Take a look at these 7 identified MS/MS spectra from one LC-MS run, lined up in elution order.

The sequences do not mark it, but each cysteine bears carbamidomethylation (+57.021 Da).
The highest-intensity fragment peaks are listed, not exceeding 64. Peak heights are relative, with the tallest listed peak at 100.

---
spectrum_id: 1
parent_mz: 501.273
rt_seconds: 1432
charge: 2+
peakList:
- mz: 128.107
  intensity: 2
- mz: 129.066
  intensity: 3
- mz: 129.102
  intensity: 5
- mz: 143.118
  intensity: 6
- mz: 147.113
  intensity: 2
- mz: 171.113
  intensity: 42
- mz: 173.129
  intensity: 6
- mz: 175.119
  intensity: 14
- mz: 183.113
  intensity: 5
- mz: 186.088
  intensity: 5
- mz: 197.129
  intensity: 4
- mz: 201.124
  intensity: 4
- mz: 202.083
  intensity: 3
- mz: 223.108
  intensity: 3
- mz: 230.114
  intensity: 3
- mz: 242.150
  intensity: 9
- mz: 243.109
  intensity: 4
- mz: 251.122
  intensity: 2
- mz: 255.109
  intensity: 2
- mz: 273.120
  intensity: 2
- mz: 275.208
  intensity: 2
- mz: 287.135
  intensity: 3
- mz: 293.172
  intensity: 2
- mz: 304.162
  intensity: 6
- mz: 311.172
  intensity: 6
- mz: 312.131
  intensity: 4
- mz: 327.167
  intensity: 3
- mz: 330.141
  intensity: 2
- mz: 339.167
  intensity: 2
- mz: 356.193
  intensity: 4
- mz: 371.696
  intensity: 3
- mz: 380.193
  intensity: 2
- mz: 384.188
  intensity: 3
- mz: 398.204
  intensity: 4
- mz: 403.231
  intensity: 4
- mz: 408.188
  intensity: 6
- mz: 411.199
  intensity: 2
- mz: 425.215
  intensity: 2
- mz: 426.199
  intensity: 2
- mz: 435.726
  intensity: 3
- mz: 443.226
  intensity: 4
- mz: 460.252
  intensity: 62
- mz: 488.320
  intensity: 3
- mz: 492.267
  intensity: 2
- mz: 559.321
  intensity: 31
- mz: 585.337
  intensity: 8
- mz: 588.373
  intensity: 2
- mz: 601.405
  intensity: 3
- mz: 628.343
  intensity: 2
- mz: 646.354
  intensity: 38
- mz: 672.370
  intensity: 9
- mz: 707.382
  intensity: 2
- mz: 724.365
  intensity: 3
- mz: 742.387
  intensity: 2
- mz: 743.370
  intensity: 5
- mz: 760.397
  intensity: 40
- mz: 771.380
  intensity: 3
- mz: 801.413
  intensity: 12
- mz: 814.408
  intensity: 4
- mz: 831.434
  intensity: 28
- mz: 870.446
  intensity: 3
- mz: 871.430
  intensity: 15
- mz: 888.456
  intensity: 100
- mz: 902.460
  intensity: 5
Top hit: IGANSVGVER - 99%
Formula: C41H72N14O15
Theoretical neutral mass: 1000.5302 Da
Interpreted peaks:
mz,ion
129.066,internal-GA
143.118,a2
171.113,b2
175.119,y1
186.088,internal-AN
202.083,internal-NS
242.150,b3
243.109,internal-GAN
255.109,internal-ANS-H2O
273.120,internal-ANS
287.135,y2-NH3
304.162,y2
330.141,internal-GANS
339.167,b4-NH3
356.193,b4
371.696,y7-H2O(2+)
403.231,y3
425.215,b5-H2O
426.199,b5-NH3
435.726,y9-H2O(2+)
443.226,b5
460.252,y4
492.267,parent-H2O(2+)
559.321,y5
628.343,y6-H2O
646.354,y6
742.387,y7-H2O
743.370,y7-NH3
760.397,y7
814.408,y8-NH3
831.434,y8
870.446,y9-H2O
871.430,y9-NH3
888.456,y9

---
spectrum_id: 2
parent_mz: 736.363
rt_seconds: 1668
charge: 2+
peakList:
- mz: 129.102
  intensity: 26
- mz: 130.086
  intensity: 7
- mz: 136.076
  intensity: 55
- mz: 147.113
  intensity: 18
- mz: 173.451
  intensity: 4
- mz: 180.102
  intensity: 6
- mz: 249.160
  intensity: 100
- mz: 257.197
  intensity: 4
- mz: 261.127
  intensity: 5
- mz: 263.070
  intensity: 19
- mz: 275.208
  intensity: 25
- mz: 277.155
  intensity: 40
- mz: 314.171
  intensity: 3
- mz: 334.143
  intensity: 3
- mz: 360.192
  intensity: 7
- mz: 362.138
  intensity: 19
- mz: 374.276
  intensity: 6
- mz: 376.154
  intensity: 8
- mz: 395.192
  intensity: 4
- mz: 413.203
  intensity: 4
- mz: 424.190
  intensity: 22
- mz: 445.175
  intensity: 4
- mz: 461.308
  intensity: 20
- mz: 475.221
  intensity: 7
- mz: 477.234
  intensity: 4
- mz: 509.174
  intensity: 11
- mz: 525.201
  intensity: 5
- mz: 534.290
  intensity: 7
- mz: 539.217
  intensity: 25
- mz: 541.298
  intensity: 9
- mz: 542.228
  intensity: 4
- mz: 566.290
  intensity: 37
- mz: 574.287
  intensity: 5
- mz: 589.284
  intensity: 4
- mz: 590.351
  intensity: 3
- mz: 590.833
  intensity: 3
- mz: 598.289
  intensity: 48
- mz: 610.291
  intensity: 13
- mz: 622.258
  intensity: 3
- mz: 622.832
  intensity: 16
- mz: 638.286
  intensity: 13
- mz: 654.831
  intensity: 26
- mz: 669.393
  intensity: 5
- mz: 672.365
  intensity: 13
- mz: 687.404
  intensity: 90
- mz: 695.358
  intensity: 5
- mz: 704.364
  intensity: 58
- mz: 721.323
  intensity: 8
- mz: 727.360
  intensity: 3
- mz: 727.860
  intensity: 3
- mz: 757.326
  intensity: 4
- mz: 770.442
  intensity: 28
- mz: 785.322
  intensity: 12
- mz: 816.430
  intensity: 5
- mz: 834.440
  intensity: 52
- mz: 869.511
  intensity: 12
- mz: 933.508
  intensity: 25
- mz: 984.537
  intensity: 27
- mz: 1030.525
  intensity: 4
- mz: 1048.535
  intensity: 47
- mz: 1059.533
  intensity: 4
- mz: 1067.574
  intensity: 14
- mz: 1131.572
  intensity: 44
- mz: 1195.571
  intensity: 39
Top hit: YLM[+15.9949]DVM[+15.9949]PESVKK - 99%
Formula: C64H106N14O21S2
Theoretical neutral mass: 1470.7098 Da
Interpreted peaks:
mz,ion
129.102,y1-H2O
130.086,y1-NH3
136.076,Y immonium
147.113,y1
249.160,a2
257.197,y2-H2O
261.127,internal-LM[+15.9949]
263.070,internal-M[+15.9949]D
275.208,y2
277.155,b2
360.192,b3-CH4SO
362.138,internal-M[+15.9949]DV
374.276,y3
376.154,internal-LM[+15.9949]D
413.203,internal-PESV
424.190,b3
461.308,y4
475.221,b4-CH4SO
509.174,internal-M[+15.9949]DVM[+15.9949]
539.217,b4
541.298,internal-PESVK
566.290,y10-CH4SO(2+)
574.287,b5-CH4SO
589.284,y10-H2O(2+)
590.351,y5
598.289,y10(2+)
610.291,a5
622.832,y11-CH4SO(2+)
638.286,b5
654.831,y11(2+)
669.393,y6-H2O
687.404,y6
704.364,parent-CH4SO(2+)
721.323,b6-CH4SO
727.360,parent-H2O(2+)
727.860,parent-H2O(2+) iso1
757.326,a6
770.442,y7-CH4SO
785.322,b6
816.430,y7-H2O
834.440,y7
869.511,y8-CH4SO
933.508,y8
984.537,y9-CH4SO
1030.525,y9-H2O
1048.535,y9
1131.572,y10-CH4SO
1195.571,y10

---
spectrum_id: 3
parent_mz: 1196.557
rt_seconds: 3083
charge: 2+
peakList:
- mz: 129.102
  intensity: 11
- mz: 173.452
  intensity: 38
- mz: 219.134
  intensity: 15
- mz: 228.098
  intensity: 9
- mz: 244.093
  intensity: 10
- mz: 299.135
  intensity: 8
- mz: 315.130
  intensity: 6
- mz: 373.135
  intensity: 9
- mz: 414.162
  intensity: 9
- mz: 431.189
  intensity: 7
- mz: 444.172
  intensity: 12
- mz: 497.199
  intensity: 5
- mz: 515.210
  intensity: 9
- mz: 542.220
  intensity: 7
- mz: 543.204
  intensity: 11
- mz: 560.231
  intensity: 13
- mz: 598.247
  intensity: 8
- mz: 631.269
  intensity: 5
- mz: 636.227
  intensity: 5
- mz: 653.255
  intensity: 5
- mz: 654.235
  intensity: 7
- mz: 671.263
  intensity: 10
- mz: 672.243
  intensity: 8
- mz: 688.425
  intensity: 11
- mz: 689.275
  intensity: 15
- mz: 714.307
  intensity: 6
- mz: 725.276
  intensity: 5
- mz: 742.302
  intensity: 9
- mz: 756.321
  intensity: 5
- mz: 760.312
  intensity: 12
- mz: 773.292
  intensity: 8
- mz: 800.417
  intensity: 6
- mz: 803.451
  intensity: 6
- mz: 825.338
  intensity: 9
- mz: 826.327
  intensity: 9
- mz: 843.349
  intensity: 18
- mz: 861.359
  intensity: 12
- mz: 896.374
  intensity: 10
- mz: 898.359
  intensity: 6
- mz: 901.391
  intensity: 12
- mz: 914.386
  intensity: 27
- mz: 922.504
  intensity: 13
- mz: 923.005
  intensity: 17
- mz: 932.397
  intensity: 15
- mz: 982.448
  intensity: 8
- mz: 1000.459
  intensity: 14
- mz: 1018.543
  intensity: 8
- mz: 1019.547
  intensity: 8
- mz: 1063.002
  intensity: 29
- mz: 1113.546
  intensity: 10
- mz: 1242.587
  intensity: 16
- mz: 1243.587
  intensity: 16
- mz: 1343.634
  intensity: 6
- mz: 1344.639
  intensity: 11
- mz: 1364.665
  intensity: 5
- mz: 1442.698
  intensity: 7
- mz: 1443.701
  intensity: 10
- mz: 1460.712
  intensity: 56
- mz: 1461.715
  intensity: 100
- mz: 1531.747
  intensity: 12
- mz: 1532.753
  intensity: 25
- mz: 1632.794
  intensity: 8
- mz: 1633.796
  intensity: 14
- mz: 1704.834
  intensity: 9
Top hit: ASSANEEATAPSEESGADKVLETV - 90%
Formula: C97H158N26O44
Theoretical neutral mass: 2391.0925 Da
Interpreted peaks:
mz,ion
219.134,y2
228.098,b3-H2O
244.093,internal-GAD
299.135,b4-H2O
315.130,internal-ANE
373.135,internal-NEE
414.162,b5-NH3
431.189,b5
444.172,internal-ANEE
542.220,b6-H2O
543.204,b6-NH3
560.231,b6
671.263,b7-H2O
672.243,b7-NH3
688.425,y6
689.275,b7
742.302,b8-H2O
760.312,b8
803.451,y7
843.349,b9-H2O
861.359,b9
914.386,b10-H2O
932.397,b10
1018.543,y10
1019.547,y10 iso1
1442.698,y14-H2O
1443.701,y14-H2O iso1
1460.712,y14
1531.747,y15
1632.794,y16
1633.796,y16 iso1

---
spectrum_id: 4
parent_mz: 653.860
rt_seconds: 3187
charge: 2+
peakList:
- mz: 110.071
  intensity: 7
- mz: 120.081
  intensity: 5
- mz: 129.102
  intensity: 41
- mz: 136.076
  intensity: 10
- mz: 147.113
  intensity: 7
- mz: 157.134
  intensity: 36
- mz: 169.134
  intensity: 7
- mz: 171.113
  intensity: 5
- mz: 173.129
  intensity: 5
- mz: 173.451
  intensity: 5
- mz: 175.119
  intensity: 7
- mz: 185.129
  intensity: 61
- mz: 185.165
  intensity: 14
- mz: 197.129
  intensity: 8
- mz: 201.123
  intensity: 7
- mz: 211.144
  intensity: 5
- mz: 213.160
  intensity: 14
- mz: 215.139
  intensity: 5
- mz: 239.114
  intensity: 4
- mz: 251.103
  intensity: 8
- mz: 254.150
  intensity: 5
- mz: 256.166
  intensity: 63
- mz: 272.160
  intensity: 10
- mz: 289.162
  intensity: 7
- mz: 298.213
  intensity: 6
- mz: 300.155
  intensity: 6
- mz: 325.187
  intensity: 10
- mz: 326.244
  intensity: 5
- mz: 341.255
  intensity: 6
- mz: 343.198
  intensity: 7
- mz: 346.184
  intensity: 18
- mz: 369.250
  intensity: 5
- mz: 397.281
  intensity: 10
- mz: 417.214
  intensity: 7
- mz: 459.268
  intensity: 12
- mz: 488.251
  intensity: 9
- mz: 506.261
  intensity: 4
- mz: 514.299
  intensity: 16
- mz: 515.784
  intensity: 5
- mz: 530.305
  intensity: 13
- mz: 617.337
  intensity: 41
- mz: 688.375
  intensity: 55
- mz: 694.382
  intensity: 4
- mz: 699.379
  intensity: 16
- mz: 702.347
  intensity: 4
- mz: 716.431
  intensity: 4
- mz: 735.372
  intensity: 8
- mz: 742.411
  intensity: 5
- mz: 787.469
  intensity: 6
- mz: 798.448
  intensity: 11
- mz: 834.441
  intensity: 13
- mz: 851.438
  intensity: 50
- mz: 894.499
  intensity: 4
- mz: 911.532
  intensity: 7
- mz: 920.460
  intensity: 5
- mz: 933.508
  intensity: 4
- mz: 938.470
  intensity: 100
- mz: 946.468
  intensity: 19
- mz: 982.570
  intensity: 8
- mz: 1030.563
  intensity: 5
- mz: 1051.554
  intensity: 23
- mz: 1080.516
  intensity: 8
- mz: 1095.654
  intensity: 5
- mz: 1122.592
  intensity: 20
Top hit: ALALSYASAIGGGR - 99%
Formula: C57H95N17O18
Theoretical neutral mass: 1305.7041 Da
Interpreted peaks:
mz,ion
136.076,Y immonium
157.134,a2
171.113,internal-IG
173.129,internal-LS-CO
175.119,y1
185.129,b2
201.123,internal-LS
251.103,internal-SY
254.150,internal-ALS-H2O
256.166,b3
272.160,internal-ALS
289.162,y3
298.213,internal-LAL
341.255,a4
343.198,internal-ASAI
346.184,y4
369.250,b4
417.214,y9-H2O(2+)
459.268,y5
530.305,y6
617.337,y7
688.375,y8
851.438,y9
920.460,y10-H2O
938.470,y10
1051.554,y11
1122.592,y12

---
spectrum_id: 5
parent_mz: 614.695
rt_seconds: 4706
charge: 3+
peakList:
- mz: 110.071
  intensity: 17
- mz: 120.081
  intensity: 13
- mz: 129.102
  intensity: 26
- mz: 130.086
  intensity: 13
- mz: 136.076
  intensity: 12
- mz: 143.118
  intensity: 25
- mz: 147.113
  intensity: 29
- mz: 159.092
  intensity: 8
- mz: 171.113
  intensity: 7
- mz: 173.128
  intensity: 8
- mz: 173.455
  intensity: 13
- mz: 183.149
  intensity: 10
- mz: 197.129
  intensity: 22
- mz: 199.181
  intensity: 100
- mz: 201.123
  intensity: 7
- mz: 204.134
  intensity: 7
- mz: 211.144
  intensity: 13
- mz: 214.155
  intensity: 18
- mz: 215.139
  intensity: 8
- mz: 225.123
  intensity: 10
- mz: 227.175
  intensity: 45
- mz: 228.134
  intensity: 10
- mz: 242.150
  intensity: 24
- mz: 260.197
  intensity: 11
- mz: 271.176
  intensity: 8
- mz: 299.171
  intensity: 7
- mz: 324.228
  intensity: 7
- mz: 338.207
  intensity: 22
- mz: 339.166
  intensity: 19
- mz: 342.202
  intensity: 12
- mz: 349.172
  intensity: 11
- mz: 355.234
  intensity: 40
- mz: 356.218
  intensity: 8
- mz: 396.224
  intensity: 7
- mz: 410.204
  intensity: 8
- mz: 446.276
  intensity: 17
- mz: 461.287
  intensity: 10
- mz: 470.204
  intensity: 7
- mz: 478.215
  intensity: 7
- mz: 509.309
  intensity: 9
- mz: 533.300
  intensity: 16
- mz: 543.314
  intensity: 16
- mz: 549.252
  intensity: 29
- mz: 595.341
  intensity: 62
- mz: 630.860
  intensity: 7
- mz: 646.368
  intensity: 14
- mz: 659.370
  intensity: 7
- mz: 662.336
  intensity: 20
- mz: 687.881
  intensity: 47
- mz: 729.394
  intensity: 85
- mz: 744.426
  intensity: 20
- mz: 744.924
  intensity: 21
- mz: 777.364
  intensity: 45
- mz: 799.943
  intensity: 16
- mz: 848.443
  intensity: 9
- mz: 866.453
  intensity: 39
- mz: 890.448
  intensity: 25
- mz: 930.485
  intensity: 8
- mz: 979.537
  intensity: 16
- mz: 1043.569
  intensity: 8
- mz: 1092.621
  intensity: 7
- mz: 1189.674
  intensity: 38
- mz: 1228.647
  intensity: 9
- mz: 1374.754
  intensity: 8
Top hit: IIQLGGAPLLHPADWLK - 99%
Formula: C88H140N22O21
Theoretical neutral mass: 1841.0563 Da
Interpreted peaks:
mz,ion
110.071,H immonium
129.102,y1-H2O
130.086,y1-NH3
143.118,internal-LG-CO
147.113,y1
159.092,W immonium
171.113,internal-LG
183.149,internal-PL-CO
199.181,a2
211.144,internal-PL
214.155,internal-IQ-CO
227.175,b2
228.134,internal-LGG
242.150,internal-IQ
260.197,y2
299.171,internal-QLG
324.228,internal-PLL
338.207,b3-NH3
355.234,b3
446.276,y3
461.287,internal-PLLH
470.204,internal-PADW
595.341,y10(2+)
630.860,y11(2+)
659.370,y12(2+)
687.881,y13(2+)
729.394,y6
744.426,y14(2+)
744.924,y14(2+) iso1
799.943,y15-NH3(2+)
848.443,y7-H2O
866.453,y7
979.537,y8
1092.621,y9
1189.674,y10
1374.754,y13

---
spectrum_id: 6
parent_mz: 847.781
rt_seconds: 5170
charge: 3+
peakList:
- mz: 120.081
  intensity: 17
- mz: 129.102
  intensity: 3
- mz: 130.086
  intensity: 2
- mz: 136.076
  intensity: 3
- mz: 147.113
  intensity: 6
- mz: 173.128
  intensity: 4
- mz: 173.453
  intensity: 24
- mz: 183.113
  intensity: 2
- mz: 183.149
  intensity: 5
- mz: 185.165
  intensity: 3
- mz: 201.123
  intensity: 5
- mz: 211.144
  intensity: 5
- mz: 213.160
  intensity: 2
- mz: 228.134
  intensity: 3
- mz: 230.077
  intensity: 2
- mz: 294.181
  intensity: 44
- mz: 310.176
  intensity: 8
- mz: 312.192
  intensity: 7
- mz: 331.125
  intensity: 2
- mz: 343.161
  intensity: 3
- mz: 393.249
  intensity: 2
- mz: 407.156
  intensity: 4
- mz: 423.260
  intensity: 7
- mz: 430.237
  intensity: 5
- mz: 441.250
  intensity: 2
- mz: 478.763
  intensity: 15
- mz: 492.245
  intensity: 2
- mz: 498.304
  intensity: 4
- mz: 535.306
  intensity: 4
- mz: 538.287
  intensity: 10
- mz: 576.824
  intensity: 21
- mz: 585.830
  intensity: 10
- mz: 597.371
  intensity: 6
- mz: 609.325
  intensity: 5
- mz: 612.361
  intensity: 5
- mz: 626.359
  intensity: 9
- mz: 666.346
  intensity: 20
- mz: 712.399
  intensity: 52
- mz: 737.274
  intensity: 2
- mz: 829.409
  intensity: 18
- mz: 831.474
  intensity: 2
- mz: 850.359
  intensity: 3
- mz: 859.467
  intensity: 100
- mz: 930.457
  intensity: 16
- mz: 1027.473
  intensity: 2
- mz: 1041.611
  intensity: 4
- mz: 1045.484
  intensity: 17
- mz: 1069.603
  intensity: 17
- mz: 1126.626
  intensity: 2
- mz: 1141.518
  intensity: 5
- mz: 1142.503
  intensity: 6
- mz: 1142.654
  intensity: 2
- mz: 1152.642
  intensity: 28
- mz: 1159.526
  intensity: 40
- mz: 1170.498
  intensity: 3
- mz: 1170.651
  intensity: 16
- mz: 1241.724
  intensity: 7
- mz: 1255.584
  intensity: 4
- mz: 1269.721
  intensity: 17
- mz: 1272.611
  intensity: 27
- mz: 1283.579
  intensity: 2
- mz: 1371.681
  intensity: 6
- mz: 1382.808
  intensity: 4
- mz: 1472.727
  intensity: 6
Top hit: RLEVVDFPLTVINDTYGADLYK - 99%
Formula: C117H181N27O36
Theoretical neutral mass: 2540.3163 Da
Interpreted peaks:
mz,ion
120.081,F immonium
129.102,y1-H2O
130.086,y1-NH3
136.076,Y immonium
147.113,y1
173.128,internal-TV-CO
183.113,internal-TV-H2O
183.149,internal-PL-CO
185.165,internal-VI-CO
201.123,internal-TV
211.144,internal-PL
213.160,internal-VI
228.134,internal-IN
230.077,internal-ND
294.181,internal-PLT-H2O
310.176,y2
312.192,internal-PLT
331.125,internal-NDT
343.161,internal-IND
407.156,internal-YGAD
423.260,y3
430.237,b7(2+)
478.763,b8(2+)
498.304,b4
535.306,b9(2+)
538.287,y4
576.824,b10-H2O(2+)
585.830,b10(2+)
597.371,b5
609.325,y5
626.359,b11-H2O(2+)
666.346,y6
712.399,b6
829.409,y7
831.474,a7
859.467,b7
930.457,y8
1027.473,y9-H2O
1041.611,a9
1045.484,y9
1069.603,b9
1141.518,y10-H2O
1142.503,y10-NH3
1142.654,a10
1152.642,b10-H2O
1159.526,y10
1170.651,b10
1241.724,a11
1255.584,y11-NH3
1269.721,b11
1272.611,y11
1371.681,y12
1382.808,b12
1472.727,y13

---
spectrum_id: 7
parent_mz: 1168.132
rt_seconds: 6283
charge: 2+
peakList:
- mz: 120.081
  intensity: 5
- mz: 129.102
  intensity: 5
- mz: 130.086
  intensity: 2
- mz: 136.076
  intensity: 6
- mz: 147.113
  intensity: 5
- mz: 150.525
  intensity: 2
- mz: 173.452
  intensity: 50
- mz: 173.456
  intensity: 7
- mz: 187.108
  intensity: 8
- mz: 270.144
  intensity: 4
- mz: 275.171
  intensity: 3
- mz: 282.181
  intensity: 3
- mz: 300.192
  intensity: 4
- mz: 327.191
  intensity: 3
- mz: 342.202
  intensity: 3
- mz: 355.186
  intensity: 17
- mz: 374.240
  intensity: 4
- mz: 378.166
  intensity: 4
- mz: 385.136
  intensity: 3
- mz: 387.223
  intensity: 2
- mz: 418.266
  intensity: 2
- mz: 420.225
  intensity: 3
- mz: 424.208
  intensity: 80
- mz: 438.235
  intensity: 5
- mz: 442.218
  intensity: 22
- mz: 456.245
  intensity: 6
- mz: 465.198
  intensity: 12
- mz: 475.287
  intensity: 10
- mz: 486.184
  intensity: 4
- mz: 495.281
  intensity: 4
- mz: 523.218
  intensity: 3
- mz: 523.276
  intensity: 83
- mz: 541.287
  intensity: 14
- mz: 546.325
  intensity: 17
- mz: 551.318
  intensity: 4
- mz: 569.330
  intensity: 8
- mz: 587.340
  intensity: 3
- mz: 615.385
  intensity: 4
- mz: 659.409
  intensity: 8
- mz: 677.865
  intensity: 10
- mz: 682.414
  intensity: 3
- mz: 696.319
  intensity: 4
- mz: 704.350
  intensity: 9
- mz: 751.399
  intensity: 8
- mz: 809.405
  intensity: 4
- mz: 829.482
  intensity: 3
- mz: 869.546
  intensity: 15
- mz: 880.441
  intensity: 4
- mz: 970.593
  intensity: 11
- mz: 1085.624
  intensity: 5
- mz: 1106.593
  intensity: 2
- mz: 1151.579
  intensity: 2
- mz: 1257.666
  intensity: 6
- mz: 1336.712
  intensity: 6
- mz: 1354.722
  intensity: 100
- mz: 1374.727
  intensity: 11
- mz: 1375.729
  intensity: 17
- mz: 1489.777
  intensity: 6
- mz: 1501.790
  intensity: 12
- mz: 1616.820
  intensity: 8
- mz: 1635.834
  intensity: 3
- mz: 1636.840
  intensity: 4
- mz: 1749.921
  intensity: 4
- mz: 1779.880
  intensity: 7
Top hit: SVLSSILFNPATFEDVAAVVGAK - 90%
Formula: C107H171N25O33
Theoretical neutral mass: 2334.2471 Da
Interpreted peaks:
mz,ion
120.081,F immonium
129.102,y1-H2O
130.086,y1-NH3
147.113,y1
187.108,b2
275.171,y3
282.181,b3-H2O
300.192,b3
374.240,y4
387.223,b4
456.245,b5-H2O
569.330,b6-H2O
587.340,b6
615.385,y7
682.414,b7-H2O
829.482,y9
1374.727,y14
1375.729,y14 iso1
1635.834,y16
1636.840,y16 iso1

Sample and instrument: The study's record names Sulfurospirillum multivorans and Sulfurospirillum cavolei NBRC 109482. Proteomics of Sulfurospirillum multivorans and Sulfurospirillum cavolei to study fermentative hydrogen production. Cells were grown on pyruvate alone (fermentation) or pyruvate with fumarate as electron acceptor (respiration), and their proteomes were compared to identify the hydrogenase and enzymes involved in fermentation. Recorded for this sample: material: cells; extract: crude extract, short SDS gel cleanup. The proteins had been digested by trypsin. Precursors were fragmented using HCD; instrument: Orbitrap Fusion.